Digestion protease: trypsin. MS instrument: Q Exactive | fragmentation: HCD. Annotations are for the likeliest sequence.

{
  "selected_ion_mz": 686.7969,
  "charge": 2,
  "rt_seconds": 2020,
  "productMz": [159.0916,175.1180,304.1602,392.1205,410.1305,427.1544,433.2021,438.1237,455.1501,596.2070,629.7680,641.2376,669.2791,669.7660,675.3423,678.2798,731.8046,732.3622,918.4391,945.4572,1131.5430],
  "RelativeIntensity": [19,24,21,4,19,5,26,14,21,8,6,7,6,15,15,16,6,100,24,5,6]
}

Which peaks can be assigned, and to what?
y1 at 175.1180, y2 at 304.1602, y3 at 433.2021, y4 at 675.3423, y5 at 732.3622, y6 at 918.4391, b4 at 455.1501, b4-NH3 at 438.1237, a4 at 427.1544, precursor-NH3²⁺ at 678.2798, imm(W) at 159.0916

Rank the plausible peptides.
#1 (pyro)-QDNNWGK(gg)EER	0.99

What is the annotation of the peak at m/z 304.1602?
The annotation at m/z 304.1602 is y2, which stands for the last 2 residues (ER), charge 1+.

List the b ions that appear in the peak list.
b4.

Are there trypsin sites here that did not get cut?
No.

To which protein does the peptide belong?
Galectin-3 (Lgals3, P16110), residues 191 to 200.